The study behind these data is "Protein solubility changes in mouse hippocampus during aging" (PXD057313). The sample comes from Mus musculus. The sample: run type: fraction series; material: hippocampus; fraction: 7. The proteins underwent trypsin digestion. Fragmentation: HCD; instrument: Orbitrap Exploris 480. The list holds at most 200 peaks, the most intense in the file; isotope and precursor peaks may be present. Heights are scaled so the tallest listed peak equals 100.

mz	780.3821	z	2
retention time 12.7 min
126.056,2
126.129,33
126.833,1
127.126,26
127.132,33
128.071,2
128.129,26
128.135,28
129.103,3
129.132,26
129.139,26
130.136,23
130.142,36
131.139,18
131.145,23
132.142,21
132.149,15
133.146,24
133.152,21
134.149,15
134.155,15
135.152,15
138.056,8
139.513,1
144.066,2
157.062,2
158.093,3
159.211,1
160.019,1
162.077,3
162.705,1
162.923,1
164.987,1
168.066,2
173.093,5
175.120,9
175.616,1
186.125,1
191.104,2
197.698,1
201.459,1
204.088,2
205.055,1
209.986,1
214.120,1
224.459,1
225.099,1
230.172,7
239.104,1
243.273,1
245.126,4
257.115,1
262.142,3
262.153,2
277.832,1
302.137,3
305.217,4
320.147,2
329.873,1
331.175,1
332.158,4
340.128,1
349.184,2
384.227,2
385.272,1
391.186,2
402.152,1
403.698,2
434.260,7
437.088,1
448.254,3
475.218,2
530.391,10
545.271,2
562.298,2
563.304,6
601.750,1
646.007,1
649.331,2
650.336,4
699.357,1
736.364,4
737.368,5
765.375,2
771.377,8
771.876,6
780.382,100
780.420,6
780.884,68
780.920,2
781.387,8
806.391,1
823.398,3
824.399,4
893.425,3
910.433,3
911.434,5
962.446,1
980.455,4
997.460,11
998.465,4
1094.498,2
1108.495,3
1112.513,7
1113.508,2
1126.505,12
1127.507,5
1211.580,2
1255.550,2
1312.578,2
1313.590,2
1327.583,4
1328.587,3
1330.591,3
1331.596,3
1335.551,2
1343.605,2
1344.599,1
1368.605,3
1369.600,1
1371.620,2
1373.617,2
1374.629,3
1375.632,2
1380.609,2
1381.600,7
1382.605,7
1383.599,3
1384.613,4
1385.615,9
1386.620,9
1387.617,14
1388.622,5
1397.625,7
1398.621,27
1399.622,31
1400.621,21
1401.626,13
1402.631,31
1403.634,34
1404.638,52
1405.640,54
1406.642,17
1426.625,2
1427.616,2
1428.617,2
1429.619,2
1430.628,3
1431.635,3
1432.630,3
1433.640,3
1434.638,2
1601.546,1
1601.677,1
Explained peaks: 126.129 is tag reporter; 127.126 is tag reporter; 127.132 is tag reporter; 128.129 is tag reporter; 128.135 is tag reporter; 129.132 is tag reporter; 129.139 is tag reporter; 130.136 is tag reporter; 130.142 is tag reporter; 131.139 is tag reporter; 131.145 is tag reporter; 132.142 is tag reporter; 132.149 is tag reporter; 133.146 is tag reporter; 133.152 is tag reporter; 134.149 is tag reporter; 134.155 is tag reporter; 135.152 is tag reporter; 158.093 is y(1)-17; 175.120 is y(1); 245.126 is y(2)-17; 262.153 is y(2); 305.217 is intact tag; 331.175 is y(3)-18; 332.158 is y(3)-17; 349.184 is y(3); 434.260 is b(1); 448.254 is y(4); 545.271 is y(5)-17; 562.298 is y(5); 563.304 is b(2); 649.331 is y(6); 650.336 is b(3); 736.364 is y(7); 737.368 is b(4); 771.377 is precursor-18^2; 771.876 is precursor-18^2 isotope; 780.382 is precursor^2; 780.884 is precursor^2 isotope; 781.387 is precursor^2 2nd isotope; 806.391 is b(5)-18; 823.398 is y(8); 824.399 is b(5); 893.425 is b(6)-18; 910.433 is y(9); 911.434 is b(6); 980.455 is b(7)-18; 997.460 is y(10); 998.465 is y(10) isotope; 1094.498 is b(8)-18; 1108.495 is y(11)-18; 1112.513 is b(8); 1113.508 is b(8) isotope; 1126.505 is y(11); 1127.507 is y(11) isotope; 1211.580 is b(9)
First choice: [TMTpro]-EESSSSSNVSSR
Estimated confidence: near certain, 99%
Modifications: a TMTpro tag on the N-terminus
Error: +6.5 ppm
Share of listed intensity explained: 59%
Bonds covered: 11 of 11
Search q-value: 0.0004
Source protein: Transcription elongation factor A protein 1 (Tcea1, P10711)
Protein's organism: Mus musculus
Neutral mass: 1558.750 Da
Order taken from the database: none